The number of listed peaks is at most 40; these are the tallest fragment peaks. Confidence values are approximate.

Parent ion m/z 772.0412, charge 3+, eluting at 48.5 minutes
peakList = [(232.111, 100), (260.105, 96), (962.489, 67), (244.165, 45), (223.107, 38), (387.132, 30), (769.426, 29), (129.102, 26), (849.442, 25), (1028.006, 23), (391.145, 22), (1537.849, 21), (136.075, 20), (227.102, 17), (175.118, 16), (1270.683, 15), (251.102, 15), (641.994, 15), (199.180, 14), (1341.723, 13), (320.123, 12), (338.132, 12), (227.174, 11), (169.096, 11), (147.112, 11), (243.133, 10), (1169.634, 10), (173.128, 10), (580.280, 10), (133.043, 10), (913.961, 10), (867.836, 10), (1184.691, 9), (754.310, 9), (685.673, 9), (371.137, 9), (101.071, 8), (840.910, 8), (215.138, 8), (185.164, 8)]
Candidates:
1. C[Carbamidomethyl]VMPEC[Carbamidomethyl]PVATAINRPTC[Carbamidomethyl]IPK (99%)
Modifications: carbamidomethylation on C1, carbamidomethylation on C6 and carbamidomethylation on C17
Mass error: -3.6 ppm
Share of listed intensity explained: 71%
Backbone bonds with an ion: 10 of 19
Source protein: Uncharacterized protein LOC116304369 (LOC116304369, A0A6P8IUY0)
Protein positions: 123-142
Precursor neutral mass: 2313.102 Da
Residues whose order the peaks leave open: C1-V2, P7-V8, A11-I18
What each peak is: 129.10 (y1-H2O), 133.04 (a1), 147.11 (y1), 227.10 (PE internal), 232.11 (a2), 244.17 (y2), 260.11 (b2), 387.13 (PEC[Carbamidomethyl] internal), 391.15 (b3), 641.99 (y17+++), 685.67 (y18+++), 769.43 (y14++), 849.44 (y15++), 913.96 (y16++), 962.49 (y17++), 1028.01 (y18++), 1169.63 (y10), 1270.68 (y11), 1341.72 (y12), 1537.85 (y14)

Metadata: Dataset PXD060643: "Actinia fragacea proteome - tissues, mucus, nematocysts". The biological source of the sample is Actinia fragacea. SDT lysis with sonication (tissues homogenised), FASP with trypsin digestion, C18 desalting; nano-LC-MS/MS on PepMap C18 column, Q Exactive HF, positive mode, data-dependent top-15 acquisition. Sample details: material: nematocysts; extract: SDT buffer protein extract, trypsin digest. The proteins had been digested by trypsin. MS/MS acquired on Q Exactive HF.